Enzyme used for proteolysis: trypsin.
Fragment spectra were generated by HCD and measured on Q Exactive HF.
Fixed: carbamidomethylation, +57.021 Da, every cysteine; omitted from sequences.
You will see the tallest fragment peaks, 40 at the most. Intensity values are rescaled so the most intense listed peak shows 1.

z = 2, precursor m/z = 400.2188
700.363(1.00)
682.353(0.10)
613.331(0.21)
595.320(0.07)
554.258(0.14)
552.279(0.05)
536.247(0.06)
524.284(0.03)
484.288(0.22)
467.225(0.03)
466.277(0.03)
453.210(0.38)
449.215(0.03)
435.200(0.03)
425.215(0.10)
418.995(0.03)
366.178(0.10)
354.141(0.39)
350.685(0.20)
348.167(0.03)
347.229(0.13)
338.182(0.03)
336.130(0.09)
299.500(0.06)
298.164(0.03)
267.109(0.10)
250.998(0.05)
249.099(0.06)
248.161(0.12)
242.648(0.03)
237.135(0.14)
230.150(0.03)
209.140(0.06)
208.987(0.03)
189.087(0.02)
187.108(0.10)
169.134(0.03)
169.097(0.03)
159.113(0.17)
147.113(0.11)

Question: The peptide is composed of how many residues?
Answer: Length: 7 residues.

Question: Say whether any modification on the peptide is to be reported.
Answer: No, there is none to report.

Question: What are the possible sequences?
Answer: VSEHVTK [very high, 99%]

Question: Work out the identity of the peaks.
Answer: 147.113 (y1) | 159.113 (a2) | 169.097 (b2-18) | 187.108 (b2) | 209.140 (internal-HV-28) | 230.150 (y2-18) | 237.135 (internal-HV) | 242.648 (y4^2) | 248.161 (y2) | 249.099 (internal-EH-18) | 267.109 (internal-EH) | 298.164 (y5-18^2) | 336.130 (internal-SEH-18) | 338.182 (internal-HVT) | 347.229 (y3) | 348.167 (internal-EHV-18) | 350.685 (y6^2) | 354.141 (internal-SEH) | 366.178 (internal-EHV) | 425.215 (a4) | 435.200 (b4-18) | 453.210 (b4) | 466.277 (y4-18) | 467.225 (internal-EHVT) | 484.288 (y4) | 524.284 (a5) | 552.279 (b5) | 595.320 (y5-18) | 613.331 (y5) | 682.353 (y6-18) | 700.363 (y6)

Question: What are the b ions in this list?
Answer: b2, b4 and b5.